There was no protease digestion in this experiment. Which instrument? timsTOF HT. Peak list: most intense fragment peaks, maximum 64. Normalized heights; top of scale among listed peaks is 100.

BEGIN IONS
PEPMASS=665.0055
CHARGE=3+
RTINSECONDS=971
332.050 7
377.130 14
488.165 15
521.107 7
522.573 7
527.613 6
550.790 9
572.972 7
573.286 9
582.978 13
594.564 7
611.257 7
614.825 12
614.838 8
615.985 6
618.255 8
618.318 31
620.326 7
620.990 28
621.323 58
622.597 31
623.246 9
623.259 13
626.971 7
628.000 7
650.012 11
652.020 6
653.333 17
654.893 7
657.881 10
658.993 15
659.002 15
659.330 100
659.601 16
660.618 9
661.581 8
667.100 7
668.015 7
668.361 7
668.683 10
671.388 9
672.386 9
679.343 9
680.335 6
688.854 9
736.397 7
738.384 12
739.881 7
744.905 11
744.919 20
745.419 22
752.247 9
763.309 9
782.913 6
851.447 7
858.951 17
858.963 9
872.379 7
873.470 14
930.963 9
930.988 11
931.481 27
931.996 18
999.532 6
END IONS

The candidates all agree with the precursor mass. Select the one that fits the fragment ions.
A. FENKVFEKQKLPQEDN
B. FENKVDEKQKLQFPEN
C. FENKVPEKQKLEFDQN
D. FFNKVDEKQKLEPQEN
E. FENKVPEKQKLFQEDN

Option E. Matching the b and y ions to the spectrum gives 6 for A, 3 for B, 6 for C, 2 for D and 9 for E.

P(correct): 99%
Marked peaks:
377.130 y3
488.165 y4-NH3
550.790 b9++
572.972 y14+++
614.838 b10++
615.985 y15+++
618.318 b5
659.002 prec-H2O+++
659.330 prec-NH3+++
671.388 b11++
679.343 y11-H2O++
736.397 b12-NH3++
744.919 b12++
745.419 b12++ iso1
858.951 y14++
873.470 b14++
930.988 b15++